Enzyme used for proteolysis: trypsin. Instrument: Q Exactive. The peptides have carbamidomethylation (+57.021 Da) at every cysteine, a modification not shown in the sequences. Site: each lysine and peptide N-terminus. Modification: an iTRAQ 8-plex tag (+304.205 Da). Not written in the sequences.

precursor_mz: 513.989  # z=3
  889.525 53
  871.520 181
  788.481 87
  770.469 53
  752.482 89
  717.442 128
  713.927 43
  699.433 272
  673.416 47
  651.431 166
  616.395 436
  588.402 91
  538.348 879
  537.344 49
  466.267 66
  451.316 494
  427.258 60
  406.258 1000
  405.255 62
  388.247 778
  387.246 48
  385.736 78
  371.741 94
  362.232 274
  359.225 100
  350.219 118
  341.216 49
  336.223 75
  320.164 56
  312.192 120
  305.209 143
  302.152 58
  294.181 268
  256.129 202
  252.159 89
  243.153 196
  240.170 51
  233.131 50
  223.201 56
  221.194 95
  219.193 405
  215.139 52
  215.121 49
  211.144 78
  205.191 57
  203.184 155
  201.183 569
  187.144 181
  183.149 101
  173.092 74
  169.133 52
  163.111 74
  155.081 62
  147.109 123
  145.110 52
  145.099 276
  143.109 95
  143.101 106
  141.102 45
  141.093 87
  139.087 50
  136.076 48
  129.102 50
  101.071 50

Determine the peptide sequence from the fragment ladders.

The precursor m/z of 513.989 at charge 3+ translates to a neutral mass of 1538.945 Da.

Starting from water plus a proton (19.018), the y series reads from the C-terminus:
y1 451.316: +432.298 = K(+304.21)
y2 538.348: +87.032 = S
y3 651.431: +113.083 = L/I
y4 752.482: +101.051 = T
Last y -> MH+ (whole peptide): 787.47 = a stretch that the mass alone does not identify

Series: b; read from: N-terminus; start: a proton (1.007):
b1 406.258: +405.251 = T with the terminal +304.21
b3 616.395: +210.137 = maybe L/I + P; order not shown
b4 717.442: +101.047 = T
b5 788.481: +71.039 = A
b6 889.525: +101.044 = T
Step from the last b ion to MH+ less water: 632.42 = a stretch that the mass alone does not identify

These singly charged ions give only part of the sequence: T{210.137}TATLSK. L = Leu or Ile.

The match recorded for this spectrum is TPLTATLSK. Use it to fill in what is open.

PL accounts for the 210.137 gap (calc. 210.137).
The whole peptide comes to 1538.949 Da, against 1538.945 measured.

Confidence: confident, 99%
Peak labels: 451.316 is y1 | 538.348 is y2 | 651.431 is y3 | 752.482 is y4 | 406.258 is b1 | 616.395 is b3 | 717.442 is b4 | 788.481 is b5 | 889.525 is b6 | 699.433 is b4-H2O | 770.469 is b5-H2O | 871.520 is b6-H2O | 588.402 is a3 | 294.181 is internal PLT-H2O | 312.192 is internal PLT | 305.209 is tag ion